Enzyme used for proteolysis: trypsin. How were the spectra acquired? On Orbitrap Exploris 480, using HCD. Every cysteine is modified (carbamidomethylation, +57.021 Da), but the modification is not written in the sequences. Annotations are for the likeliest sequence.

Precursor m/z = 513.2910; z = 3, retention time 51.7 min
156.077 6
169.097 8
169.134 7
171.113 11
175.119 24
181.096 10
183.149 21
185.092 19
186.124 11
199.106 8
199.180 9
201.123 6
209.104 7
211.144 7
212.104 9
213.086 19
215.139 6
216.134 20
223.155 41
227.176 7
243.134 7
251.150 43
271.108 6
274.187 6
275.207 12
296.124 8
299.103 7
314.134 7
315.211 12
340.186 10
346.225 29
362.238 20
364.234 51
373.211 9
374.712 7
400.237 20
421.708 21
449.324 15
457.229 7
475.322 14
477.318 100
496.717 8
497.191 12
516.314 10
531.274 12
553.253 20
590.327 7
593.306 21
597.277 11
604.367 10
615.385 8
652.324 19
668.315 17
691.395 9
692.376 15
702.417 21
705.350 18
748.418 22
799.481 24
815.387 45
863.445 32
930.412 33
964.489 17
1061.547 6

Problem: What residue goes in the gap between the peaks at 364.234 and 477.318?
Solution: Here the gap is 113.084, a match for leucine or isoleucine (L/I) with its residue mass of 113.084.

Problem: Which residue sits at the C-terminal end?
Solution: That is lysine (K).

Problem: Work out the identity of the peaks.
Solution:
ion	m/z
y2 +KK	275.207
y3 +S	362.238
y4 +L	475.322
y5 +E	604.367
y6 +S	691.395
y7 +G	748.418
y7++	374.712
y8 +D	863.445
y9 +T	964.489
y10 +P	1061.547
y10++	531.274
b2 +HI	251.150
b3 +L	364.234
b4 +L	477.318
b3-H2O	346.225
a2	223.155
a4	449.324
internal PTD-H2O	296.124
internal PTD	314.134

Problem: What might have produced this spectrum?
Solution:
* HILLPTDGSELSKK: confident
Further peaks fit a co-eluting peptide: PDFAMQYR [z=2] - y1 175.119, b2 213.086, y4 597.277, y5 668.315, y6 815.387, y7 930.412